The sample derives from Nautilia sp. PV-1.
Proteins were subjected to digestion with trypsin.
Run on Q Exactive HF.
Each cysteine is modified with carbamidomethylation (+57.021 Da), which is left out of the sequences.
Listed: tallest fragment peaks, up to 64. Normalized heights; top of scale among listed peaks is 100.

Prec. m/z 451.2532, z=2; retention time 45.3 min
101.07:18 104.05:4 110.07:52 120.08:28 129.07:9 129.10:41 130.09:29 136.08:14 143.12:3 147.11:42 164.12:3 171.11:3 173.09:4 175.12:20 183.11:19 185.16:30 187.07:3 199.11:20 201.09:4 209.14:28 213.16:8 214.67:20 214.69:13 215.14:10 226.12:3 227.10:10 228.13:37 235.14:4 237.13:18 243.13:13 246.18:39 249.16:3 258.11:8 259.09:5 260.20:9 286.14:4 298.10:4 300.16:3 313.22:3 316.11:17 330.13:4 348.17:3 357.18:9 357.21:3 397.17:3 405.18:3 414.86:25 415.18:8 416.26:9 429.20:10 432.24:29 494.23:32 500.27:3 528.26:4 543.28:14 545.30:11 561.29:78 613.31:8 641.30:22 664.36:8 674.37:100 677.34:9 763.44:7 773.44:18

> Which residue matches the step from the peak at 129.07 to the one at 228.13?
Between the peaks lies a gap of 99.06, matching valine (V), for which the residue mass is 99.07.

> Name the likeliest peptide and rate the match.
1. GAVIEGEVK: 0.99

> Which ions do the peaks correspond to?
y1 = 147.11 | y2 = 246.18 | y4 = 432.24 | y5 = 561.29 | y6 = 674.37 | y7 = 773.44 | b2 = 129.07 | b3 = 228.13 | y1-H2O = 129.10 | y1-NH3 = 130.09 | y3-H2O = 357.21 | y5-H2O = 543.28 | a2 = 101.07 | int. AV-CO = 143.12 | int. AV = 171.11 | int. VI-CO = 185.16 | int. EG = 187.07 | int. VI = 213.16 | int. IE-CO = 215.14 | int. IE = 243.13 | int. GEV = 286.14 | int. EGE-H2O = 298.10 | int. IEG = 300.16 | int. EGE = 316.11 | int. EGEV = 415.18 | int. IEGE = 429.20